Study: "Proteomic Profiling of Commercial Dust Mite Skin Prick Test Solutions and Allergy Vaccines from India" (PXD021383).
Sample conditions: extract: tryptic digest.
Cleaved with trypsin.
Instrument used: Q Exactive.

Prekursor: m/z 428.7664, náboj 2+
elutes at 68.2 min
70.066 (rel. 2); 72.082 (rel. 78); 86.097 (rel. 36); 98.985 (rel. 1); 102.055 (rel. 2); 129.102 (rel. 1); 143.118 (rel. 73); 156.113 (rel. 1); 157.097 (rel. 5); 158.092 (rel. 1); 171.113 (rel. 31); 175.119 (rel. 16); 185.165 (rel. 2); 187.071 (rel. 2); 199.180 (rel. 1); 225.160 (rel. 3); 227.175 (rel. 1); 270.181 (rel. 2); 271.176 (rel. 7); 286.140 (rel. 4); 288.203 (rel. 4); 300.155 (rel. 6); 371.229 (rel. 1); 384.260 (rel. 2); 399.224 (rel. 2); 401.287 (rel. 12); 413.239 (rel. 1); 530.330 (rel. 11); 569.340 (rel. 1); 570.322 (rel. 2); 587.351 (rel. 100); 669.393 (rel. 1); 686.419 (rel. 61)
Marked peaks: y1 (175.119), y2 (288.203), y3 (401.287), y4 (530.330), y5 (587.351), y6 (686.419), b2 (171.113), b3 (270.181), y1-NH3 (158.092), y2-NH3 (271.176), y3-NH3 (384.260), y5-NH3 (570.322), y6-NH3 (669.393), a2 (143.118), int(VG-CO) (129.102), int(VG) (157.097), int(GE) (187.071), int(II-CO) (199.180), int(II) (227.175), int(VGE) (286.140), int(GEI) (300.155), int(IVGE) (399.224), int(GEII) (413.239), immonium V (72.082), immonium L/I (86.097), immonium E (102.055)
Peptide: GIVGEIIR 98%
Modifications: none; Calculated mass: 855.5178 Da; Precursor mass error: +0.5 ppm; Cleavages seen: 6 of 7; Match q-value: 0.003; Order taken from the database: G1-I2